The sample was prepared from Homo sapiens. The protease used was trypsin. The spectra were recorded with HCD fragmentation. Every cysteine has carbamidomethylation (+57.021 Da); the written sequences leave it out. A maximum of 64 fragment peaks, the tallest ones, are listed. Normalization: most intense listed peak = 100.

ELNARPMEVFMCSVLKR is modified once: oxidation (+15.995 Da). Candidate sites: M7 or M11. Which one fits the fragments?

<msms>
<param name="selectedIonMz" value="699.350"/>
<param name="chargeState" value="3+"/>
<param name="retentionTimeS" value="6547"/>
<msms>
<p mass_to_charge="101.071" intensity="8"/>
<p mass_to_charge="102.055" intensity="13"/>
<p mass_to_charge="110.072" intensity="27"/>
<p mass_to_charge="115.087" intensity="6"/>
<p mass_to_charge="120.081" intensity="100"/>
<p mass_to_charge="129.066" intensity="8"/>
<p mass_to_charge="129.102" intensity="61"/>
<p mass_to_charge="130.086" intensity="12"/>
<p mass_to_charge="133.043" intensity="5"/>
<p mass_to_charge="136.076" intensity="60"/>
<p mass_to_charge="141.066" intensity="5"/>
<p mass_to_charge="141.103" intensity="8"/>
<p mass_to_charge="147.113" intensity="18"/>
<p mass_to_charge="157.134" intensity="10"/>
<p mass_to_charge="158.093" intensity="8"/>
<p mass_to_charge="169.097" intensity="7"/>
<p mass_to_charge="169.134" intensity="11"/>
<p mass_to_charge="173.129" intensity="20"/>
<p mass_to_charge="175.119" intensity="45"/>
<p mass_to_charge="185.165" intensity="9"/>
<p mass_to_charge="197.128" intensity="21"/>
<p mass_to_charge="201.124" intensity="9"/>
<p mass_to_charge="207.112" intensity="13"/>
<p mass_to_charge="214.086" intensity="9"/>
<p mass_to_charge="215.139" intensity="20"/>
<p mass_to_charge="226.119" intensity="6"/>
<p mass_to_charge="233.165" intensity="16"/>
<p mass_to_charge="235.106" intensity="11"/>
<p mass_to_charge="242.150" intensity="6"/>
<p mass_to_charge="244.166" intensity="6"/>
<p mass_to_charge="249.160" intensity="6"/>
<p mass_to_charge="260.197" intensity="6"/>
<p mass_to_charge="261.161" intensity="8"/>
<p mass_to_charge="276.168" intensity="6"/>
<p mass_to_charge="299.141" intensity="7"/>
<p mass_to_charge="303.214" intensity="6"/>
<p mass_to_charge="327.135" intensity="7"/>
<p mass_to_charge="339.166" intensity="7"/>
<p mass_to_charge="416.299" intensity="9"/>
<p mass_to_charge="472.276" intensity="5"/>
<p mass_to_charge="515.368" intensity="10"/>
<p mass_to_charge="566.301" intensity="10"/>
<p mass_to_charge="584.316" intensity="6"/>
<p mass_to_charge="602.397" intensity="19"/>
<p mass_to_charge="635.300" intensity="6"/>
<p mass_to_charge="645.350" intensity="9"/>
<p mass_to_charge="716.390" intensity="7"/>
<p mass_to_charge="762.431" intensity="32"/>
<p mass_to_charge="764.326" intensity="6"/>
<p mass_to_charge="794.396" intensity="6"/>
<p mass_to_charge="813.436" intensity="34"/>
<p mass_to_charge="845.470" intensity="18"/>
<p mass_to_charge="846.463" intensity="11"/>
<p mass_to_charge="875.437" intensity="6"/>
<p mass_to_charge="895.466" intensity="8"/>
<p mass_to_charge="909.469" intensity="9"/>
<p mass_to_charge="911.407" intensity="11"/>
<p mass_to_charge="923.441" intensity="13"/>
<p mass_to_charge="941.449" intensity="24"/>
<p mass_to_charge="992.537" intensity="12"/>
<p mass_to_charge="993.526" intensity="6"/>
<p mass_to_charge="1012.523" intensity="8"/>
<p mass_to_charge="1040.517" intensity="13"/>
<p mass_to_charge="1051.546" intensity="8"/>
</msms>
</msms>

A modification at M11 accounts for y7 at 909.469, b8 at 941.449 and b9 at 1040.517, whereas one at M7 does not. The modification resides on M11; written in full, ELNARPMEVFM(+15.99)CSVLKR.

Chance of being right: 0.90
Fragment ions:
* 120.081 = Imm-F
* 175.119 = y1
* 762.431 = y6
* 941.449 = b8
* 215.139 = a2
* 602.397 = y5
* 845.470 = y7-CH4SO
* 102.055 = a1
* 1040.517 = b9
* 923.441 = b8-H2O
* 992.537 = y8-CH4SO
* 566.301 = b5-H2O
* 515.368 = y4
* 909.469 = y7
* 416.299 = y3
* 1012.523 = a9
* 158.093 = y1-NH3
* 339.166 = b3-H2O
* 303.214 = y2
* 794.396 = b7-H2O
* 584.316 = b5
* 133.043 = Imm-C(cam)